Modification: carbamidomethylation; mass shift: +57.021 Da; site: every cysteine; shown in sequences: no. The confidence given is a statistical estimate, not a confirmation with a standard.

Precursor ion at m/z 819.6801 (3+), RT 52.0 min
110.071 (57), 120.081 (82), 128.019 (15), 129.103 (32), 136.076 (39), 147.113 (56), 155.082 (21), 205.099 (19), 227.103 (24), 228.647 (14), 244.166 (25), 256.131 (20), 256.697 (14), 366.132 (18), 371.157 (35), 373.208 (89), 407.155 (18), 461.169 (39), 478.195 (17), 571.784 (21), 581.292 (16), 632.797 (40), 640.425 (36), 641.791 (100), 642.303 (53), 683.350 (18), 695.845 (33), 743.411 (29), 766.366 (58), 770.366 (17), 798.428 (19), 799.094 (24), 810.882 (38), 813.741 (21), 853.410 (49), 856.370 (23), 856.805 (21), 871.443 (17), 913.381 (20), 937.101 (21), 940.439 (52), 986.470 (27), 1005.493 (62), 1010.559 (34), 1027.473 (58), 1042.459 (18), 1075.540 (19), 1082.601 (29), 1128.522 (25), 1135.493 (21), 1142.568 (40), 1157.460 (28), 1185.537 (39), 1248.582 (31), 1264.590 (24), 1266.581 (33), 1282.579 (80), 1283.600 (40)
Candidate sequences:
1. QYDAYGSAGFDPGTSSSGQGYWR (near certain)
Mods: none
Theoretical neutral mass: 2456.0305 Da
Error: -4.9 ppm
Matched intensity: 44%
Cleavages seen: 12 of 22
Precursor neutral mass: 2456.018 Da
Assigned peaks: 581.292 is y4+; 766.366 is y6+ +GQ; 853.410 is y7+ +S; 940.439 is y8+ +S; 1027.473 is y9+ +S; 1128.522 is y10+ +T; 1185.537 is y11+ +G; 1282.579 is y12+ +P; 641.791 is y12++; 407.155 is b3+ +QYD; 478.195 is b4+ +A; 856.370 is b8+; 913.381 is b9+ +G; 1264.590 is y12-H2O+; 632.797 is y12-H2O++; 461.169 is b4-NH3+; 1157.460 is b11-H2O+; 256.131 is int. PGT; 371.157 is int. DPGT; 120.081 is immonium F; 136.076 is immonium Y

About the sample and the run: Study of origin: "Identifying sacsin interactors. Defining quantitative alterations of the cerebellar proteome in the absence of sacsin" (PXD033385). The study covers Homo sapiens and Mus musculus. The study asks what sacsin, the protein lost in the neurodegenerative ataxia ARSACS, does in neurons. Endogenous sacsin was immunoprecipitated from SH-SY5Y cells differentiated into neurons, with SACS knockout cells as the negative control, to find its interactors. Label-free proteomics compared cerebella of 5-month-old Sacs knockout and wild-type mice (3 each, each injected twice). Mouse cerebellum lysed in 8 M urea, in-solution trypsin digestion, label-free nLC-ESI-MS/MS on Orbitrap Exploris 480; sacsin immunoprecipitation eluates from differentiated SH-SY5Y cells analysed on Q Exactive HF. Enzyme used for proteolysis: trypsin. The technique used to fragment the peptides was HCD.